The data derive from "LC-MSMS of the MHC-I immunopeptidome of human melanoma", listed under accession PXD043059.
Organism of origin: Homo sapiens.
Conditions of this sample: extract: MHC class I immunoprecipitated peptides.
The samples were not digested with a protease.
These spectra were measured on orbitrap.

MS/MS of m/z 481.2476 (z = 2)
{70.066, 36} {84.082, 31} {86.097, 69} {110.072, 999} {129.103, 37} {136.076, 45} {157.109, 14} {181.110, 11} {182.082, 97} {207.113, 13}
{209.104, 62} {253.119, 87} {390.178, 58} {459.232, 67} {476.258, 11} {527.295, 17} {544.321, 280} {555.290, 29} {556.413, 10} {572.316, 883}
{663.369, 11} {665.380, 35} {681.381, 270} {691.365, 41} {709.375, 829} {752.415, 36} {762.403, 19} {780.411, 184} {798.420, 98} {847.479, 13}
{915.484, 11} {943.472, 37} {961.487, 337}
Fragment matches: 182.08 [y1 +Y] | 253.12 [y2 +A] | 390.18 [y3 +H] | 459.23 [b5] | 572.32 [b6 +L] | 709.38 [b7 +H] | 780.41 [b8 +A] | 555.29 [b6-NH3] | 691.37 [b7-H2O] | 762.40 [b8-H2O] | 544.32 [a6] | 681.38 [a7] | 752.42 [a8] | 961.49 [prec] | 181.11 [HA-CO internal] | 209.10 [HA internal] | 86.10 [immonium L/I] | 110.07 [immonium H] | 136.08 [immonium Y]
Proposed peptide: RTSGGLHAY - confident
Modified residues: none; Elemental formula: C41H64N14O13; Precursor mass error: +3.0 ppm; Cleavages seen: 4 of 8; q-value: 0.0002; Neutral mass: 960.481 Da